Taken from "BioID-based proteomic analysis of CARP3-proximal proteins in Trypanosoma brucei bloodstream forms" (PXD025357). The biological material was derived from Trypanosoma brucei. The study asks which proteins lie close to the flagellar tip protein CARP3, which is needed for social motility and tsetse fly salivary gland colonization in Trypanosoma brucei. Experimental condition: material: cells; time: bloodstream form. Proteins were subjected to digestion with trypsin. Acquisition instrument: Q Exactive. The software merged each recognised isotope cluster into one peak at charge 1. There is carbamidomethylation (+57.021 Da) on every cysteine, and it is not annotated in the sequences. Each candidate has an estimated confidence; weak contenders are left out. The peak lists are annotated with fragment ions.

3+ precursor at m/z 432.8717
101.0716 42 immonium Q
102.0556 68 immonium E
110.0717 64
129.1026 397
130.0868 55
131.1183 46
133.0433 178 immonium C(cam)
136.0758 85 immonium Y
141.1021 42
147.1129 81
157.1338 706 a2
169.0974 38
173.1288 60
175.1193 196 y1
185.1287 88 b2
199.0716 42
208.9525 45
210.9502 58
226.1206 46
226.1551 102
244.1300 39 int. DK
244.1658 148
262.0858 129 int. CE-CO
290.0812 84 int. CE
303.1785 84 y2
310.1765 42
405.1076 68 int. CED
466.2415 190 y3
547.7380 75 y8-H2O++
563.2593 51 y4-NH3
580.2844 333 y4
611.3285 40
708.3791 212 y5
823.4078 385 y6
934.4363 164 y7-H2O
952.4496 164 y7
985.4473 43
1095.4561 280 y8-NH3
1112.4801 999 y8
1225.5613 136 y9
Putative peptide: ALCEDKNYQR (99%)
PTMs: only the fixed ones; Formula: C53H85N17O19S; Calculated monoisotopic mass: 1295.5928 Da; Mass error: +0.3 ppm; Explained intensity: 78%; Backbone bonds with an ion: 9 of 9; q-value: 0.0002; Source protein: Leucine-rich repeat protein (LRRP), putative (Tb07.43M14.360, Q57V18); Position in protein: 60-69; Taxon: Trypanosoma brucei; Measured neutral mass: 1295.593 Da; Order taken from the database: none